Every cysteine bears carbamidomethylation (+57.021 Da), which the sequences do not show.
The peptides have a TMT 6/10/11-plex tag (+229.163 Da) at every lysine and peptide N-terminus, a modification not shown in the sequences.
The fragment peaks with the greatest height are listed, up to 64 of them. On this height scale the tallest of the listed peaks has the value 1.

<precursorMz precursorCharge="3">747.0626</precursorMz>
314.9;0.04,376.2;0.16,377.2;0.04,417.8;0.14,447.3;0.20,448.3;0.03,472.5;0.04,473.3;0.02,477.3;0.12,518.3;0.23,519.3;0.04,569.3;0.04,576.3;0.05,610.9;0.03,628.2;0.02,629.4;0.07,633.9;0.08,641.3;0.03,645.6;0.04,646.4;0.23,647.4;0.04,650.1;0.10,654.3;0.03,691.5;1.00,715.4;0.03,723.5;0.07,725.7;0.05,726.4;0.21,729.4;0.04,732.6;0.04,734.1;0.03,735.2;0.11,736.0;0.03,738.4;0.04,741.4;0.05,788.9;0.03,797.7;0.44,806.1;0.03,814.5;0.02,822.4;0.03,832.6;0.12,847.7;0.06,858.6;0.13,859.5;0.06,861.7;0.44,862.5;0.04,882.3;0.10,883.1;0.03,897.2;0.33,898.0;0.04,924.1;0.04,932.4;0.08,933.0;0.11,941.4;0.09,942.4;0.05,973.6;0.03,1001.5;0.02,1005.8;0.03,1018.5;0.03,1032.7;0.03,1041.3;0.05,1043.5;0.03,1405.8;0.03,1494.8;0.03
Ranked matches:
1. FGREDATMEDIVQAAK (secure)
Matched intensity: 62%
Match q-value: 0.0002
Neutral mass: 2238.166 Da
Stretches of unproven order: F1-D5, A6-M8
Ion assignments:
376.2	y1
447.3	y2
518.3	y3
646.4	y4
858.6	y6
973.6	y7
1405.8	y11
417.8	b5^2
569.3	b8^2
633.9	b9^2
691.5	b10^2
1494.8	b11
797.7	b12^2
861.7	b13^2
897.2	b14^2
629.4	y4-17
448.3	y2 isotope
519.3	y3 isotope
647.4	y4 isotope
859.5	y6 isotope

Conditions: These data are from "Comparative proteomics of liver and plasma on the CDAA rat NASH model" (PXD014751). The sample was sourced from Rattus norvegicus. Recorded for this sample: strain: Han Wistar (RjHan:WI); time: 12 weeks on diet; diet: CDAA and CSAA animals mixed in one TMT plex. Enzyme: trypsin. Fragmentation: CID; instrument: Orbitrap Fusion Lumos. Fragments were measured at unit resolution, so match them within 0.5 m/z.